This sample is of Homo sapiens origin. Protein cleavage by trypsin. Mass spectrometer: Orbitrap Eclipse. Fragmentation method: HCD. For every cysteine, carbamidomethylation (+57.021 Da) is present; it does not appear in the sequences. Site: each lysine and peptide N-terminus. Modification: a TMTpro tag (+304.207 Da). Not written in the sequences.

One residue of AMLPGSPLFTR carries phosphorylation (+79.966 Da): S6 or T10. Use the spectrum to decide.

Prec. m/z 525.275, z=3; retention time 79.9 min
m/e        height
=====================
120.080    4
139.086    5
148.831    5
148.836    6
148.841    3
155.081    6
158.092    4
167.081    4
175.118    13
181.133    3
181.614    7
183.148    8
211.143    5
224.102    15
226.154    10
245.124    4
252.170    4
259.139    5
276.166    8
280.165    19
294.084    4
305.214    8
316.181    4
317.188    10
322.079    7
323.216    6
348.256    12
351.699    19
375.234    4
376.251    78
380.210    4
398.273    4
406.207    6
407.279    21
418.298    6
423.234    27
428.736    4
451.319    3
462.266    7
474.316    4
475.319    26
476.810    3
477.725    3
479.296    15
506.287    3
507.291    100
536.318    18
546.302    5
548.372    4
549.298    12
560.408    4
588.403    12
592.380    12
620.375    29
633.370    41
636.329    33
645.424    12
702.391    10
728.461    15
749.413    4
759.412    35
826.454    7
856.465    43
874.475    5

S6 is the modified position, so the peptide reads AMLPGS(+79.97)PLFTR. On the basis of y3 at 423.234, y4 at 536.318 and y5 at 633.370, the site that fits is S6, not T10.

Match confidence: 99%
Annotation: 120.080 F immonium, 155.081 int(PG), 158.092 y1-17, 175.118 y1, 183.148 int(LP-28), 211.143 int(LP), 259.139 y2-17, 276.166 y2, 305.214 cleaved tag, 317.188 y5^2+, 322.079 int(PGS(+79.97)), 348.256 a1, 351.699 y6-98^2+, 376.251 b1, 380.210 y7-98^2+, 406.207 y3-17, 423.234 y3, 428.736 y8-98^2+, 477.725 y8^2+, 479.296 a2, 507.291 b2, 536.318 y4, 592.380 a3, 620.375 b3, 633.370 y5, 702.391 y6-98, 759.412 y7-98, 856.465 y8-98